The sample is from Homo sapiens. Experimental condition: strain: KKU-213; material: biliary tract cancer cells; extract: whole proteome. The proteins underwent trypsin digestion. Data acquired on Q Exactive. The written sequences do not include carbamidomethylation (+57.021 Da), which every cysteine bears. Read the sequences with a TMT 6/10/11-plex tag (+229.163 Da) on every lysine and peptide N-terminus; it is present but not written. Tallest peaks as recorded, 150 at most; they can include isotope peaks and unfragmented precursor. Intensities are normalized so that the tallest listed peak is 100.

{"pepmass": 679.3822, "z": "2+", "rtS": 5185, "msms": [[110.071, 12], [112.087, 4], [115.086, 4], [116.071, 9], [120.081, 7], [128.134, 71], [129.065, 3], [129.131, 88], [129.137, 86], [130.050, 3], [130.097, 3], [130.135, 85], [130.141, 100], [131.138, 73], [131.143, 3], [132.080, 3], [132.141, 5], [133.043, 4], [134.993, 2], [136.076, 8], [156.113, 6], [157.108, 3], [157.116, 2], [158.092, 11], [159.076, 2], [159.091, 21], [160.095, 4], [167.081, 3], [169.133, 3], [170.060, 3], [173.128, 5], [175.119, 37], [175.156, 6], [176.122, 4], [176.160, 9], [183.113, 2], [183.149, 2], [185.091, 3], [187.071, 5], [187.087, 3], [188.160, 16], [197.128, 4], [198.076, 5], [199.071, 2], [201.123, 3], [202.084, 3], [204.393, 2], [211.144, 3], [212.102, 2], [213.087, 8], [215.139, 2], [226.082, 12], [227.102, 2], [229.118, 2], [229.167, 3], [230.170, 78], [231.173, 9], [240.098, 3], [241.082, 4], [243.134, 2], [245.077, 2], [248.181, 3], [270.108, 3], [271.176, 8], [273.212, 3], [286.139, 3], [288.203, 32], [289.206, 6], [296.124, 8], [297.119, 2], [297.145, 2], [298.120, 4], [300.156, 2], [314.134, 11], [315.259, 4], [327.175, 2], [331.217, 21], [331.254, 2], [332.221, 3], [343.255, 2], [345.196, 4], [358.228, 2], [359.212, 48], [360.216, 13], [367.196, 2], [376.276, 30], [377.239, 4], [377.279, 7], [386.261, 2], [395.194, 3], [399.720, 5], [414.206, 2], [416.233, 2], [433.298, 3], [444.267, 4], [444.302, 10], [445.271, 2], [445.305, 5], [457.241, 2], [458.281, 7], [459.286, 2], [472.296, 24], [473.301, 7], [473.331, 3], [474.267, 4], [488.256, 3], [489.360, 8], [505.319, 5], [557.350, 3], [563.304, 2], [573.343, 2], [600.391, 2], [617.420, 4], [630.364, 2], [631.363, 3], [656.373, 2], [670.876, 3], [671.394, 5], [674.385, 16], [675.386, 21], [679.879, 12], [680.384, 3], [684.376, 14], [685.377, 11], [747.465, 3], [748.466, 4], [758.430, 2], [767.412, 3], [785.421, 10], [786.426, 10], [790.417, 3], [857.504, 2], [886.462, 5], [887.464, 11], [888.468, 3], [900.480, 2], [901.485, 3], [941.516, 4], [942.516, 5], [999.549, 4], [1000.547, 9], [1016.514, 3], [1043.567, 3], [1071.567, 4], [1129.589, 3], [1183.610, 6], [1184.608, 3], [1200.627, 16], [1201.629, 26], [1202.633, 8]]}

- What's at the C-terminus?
  Arginine, R.

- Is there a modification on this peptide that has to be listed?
  Modifications to report: none.

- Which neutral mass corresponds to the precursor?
  Neutral mass = 2 × (m/z − 1.00728) = 1356.750 Da.

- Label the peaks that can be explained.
  112.087 is immonium R-NH3 | 128.134 is tag reporter | 129.131 is tag reporter | 129.137 is tag reporter | 130.135 is tag reporter | 130.141 is tag reporter | 131.138 is tag reporter | 131.143 is tag reporter | 132.141 is tag reporter isotope | 157.108 is y1-H2O | 158.092 is y1-NH3 | 175.119 is y1 | 176.122 is y1 isotope | 230.170 is intact tag | 231.173 is intact tag isotope | 271.176 is y2-NH3 | 286.139 is internal-VGE | 288.203 is y2 | 289.206 is y2 isotope | 296.124 is internal-PDT-H2O | 300.156 is internal-GEL | 314.134 is internal-PDT | 331.217 is a1 | 332.221 is a1 isotope | 359.212 is b1 | 360.216 is b1 isotope | 444.302 is a2 | 445.305 is a2 isotope | 457.241 is y4-NH3 | 472.296 is b2 | 473.301 is b2 isotope | 474.267 is y4 | 656.373 is y6-H2O | 674.385 is y6 | 684.376 is b4 | 685.377 is b4 isotope | 767.412 is b5-H2O | 785.421 is b5 | 786.426 is b5 isotope | 886.462 is y8 | 941.516 is b7 | 999.549 is y9

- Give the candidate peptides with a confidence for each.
  1) ELPDTVGELR - 99%

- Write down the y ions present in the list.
  y1, y2, y4, y6, y8 and y9.